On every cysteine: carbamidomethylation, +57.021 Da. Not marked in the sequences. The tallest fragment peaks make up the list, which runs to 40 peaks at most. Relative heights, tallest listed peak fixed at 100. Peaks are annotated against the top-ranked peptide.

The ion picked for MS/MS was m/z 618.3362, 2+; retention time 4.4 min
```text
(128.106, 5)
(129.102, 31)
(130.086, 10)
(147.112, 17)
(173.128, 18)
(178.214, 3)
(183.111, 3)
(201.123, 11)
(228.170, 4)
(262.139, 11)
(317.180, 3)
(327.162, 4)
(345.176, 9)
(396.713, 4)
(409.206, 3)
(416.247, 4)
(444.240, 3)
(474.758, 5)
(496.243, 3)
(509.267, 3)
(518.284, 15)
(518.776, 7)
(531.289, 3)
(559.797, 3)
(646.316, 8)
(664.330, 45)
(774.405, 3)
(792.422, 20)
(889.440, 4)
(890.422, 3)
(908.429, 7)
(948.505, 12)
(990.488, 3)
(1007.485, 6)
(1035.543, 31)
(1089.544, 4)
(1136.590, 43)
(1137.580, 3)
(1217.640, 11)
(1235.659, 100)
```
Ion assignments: y1 at 147.112, y2 at 262.139, y3 at 409.206, y4 at 496.243, y6 at 664.330, y7 at 792.422, y7++ at 396.713, y9 at 948.505, y9++ at 474.758, y10 at 1035.543, y10++ at 518.284, y11 at 1136.590, b2 at 201.123, b4 at 345.176, b5 at 444.240, b11 at 1089.544, y1-H2O at 129.102, y1-NH3 at 130.086, y6-H2O at 646.316, y7-H2O at 774.405, y10-H2O++ at 509.267, y11-H2O++ at 559.797, b2-H2O at 183.111, b4-H2O at 327.162, a2 at 173.128, a4 at 317.180, a5 at 416.247, precursor at 1235.659, int(VK) at 228.170
Assignment: VTSGVKPASFDK
Assignment confidence: firm
Mods: none | Calculated mass: 1234.6558 Da | Precursor mass error: +1.7 ppm | Explained intensity: 89% | Backbone bonds with an ion: 10 of 11 | Order taken from the database: P7-A8

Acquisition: The digesting enzyme was trypsin. Instrument | Orbitrap Fusion Lumos.